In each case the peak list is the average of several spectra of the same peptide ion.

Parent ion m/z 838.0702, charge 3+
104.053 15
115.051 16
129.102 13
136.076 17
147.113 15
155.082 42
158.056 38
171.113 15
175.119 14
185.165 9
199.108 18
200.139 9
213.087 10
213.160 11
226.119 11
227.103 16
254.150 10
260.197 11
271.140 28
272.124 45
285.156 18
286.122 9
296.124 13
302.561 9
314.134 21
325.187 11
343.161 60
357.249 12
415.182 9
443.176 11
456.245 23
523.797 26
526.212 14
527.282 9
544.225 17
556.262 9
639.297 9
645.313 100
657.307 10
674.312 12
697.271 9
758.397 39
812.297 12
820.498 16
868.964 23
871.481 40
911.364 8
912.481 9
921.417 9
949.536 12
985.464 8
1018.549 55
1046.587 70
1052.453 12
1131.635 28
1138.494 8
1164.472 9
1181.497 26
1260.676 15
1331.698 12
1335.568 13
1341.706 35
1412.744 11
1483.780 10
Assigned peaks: {"104.05": "imm. M", "129.10": "y1-18", "147.11": "y1", "158.06": "b1", "260.20": "y2", "271.14": "b2", "272.12": "int(VDG)", "286.12": "int(PGM)", "296.12": "int(PES-18)", "314.13": "int(PES)", "523.80": "y9(2+)", "526.21": "int(HQME)", "674.31": "int(PESFNV)", "820.50": "y7", "921.42": "b8", "949.54": "y8", "1046.59": "y9", "1052.45": "b9", "1164.47": "b10-17", "1181.50": "b10", "1331.70": "y12", "1335.57": "b12"}
Top candidate: [+43.0058]-NIVDGNHQMEPGMPESFNVLLK, probability 99%
Modified residues: carbamylation on the N-terminus
Monoisotopic mass: 2511.1886 Da
Backbone bonds with an ion: 11 of 21
Source protein: DNA-directed RNA polymerase subunit beta (rpoB, P0A8V2)
Species: Escherichia coli

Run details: Organism(s): Escherichia coli. Fragmentation used: HCD.